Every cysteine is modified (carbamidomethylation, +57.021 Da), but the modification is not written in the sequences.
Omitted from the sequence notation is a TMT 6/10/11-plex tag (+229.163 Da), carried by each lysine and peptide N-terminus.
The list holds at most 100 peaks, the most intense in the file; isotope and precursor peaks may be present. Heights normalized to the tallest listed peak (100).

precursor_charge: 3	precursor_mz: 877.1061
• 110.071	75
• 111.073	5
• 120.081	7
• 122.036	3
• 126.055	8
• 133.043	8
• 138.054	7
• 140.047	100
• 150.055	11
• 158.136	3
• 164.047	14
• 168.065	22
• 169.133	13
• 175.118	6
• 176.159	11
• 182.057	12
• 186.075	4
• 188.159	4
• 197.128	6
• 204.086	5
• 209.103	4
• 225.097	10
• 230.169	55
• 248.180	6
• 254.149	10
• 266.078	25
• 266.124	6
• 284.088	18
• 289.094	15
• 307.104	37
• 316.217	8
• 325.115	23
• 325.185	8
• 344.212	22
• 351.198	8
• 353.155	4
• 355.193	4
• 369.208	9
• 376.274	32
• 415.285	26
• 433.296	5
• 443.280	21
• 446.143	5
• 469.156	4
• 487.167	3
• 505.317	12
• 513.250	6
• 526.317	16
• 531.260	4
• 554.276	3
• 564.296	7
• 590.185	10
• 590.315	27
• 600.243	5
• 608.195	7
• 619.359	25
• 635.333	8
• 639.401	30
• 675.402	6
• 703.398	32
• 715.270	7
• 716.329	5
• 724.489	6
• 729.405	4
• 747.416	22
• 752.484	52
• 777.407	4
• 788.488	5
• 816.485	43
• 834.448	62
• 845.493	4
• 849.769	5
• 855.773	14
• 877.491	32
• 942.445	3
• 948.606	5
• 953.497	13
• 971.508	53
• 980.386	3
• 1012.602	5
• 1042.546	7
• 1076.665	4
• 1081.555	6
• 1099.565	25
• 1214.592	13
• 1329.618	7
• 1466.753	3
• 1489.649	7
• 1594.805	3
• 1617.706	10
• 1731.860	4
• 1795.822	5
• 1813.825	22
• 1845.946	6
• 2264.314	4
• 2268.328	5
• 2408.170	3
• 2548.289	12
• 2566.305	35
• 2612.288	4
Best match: NVM[Oxidation]LLPVGACDDGAHSQNEK
Confidence in the match: 0.99
Lower-ranked matches: none close
Chemical formula: C104[13C]8H183N29[15N]2O37S2
Precursor error: -2.9 ppm
Explained intensity: 62%
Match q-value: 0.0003
Fragment ions:
110.071	H immonium
111.073	H immonium isotope
133.043	C(cam) immonium
169.133	internal-PV-CO
197.128	internal-PV
209.103	internal-AH
225.097	internal-HS
230.169	tag ion
254.149	internal-PVG
266.124	internal-GAH
289.094	internal-GAC
316.217	a1+
325.185	internal-PVGA
344.212	b1+
353.155	internal-HSQ
376.274	y1+
415.285	a2+
443.280	b2+
505.317	y2+
526.317	b3-CH4SO+
590.315	b3+
600.243	internal-PVGACD
619.359	y3+
639.401	b4-CH4SO+
675.402	a4+
703.398	b4+
729.405	y4-H2O+
747.416	y4+
752.484	b5-CH4SO+
788.488	a5+
816.485	b5+
834.448	y5+
855.773	precursor-CH4SO+++
948.606	b7-CH4SO+
953.497	y6-H2O+
971.508	y6+
1012.602	b7+
1042.546	y7+
1076.665	b9-CH4SO+
1081.555	y8-H2O+
1099.565	y8+
1214.592	y9+
1329.618	y10+
1466.753	b12-CH4SO+
1489.649	y11+
1594.805	b14-CH4SO+
1617.706	y13+
1731.860	b15-CH4SO+
1795.822	y15-H2O+
1813.825	y15+

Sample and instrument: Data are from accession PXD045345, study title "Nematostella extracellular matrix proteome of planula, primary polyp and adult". Sample source (organism): Nematostella vectensis. Sample details: material: decellularized mesoglea (extracellular matrix). The digest was prepared with trypsin. Acquisition was done on Q Exactive.